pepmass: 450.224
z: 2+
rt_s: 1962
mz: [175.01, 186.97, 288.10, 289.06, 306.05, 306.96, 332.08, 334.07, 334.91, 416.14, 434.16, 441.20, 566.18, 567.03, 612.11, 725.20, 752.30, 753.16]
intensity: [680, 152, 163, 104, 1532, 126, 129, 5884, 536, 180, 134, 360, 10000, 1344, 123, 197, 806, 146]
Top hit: FEGMFIR
ID confidence: medium, 75%
Fragment assignments:
- y1+, 175.01
- y2+, 288.10
- a3+, 306.05
- b3+, 334.07
- precursor-H2O++, 441.20
- y4+, 566.18
- y4+ isotope, 567.03
- b5+, 612.11
- b6+, 725.20
- y6+, 752.30
- y6+ isotope, 753.16

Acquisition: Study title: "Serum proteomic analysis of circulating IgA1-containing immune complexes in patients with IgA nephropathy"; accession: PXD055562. Source organism: Homo sapiens. The digesting enzyme was trypsin. Instrument = LTQ Orbitrap Velos. Expect fragment mass errors of up to 0.5 m/z.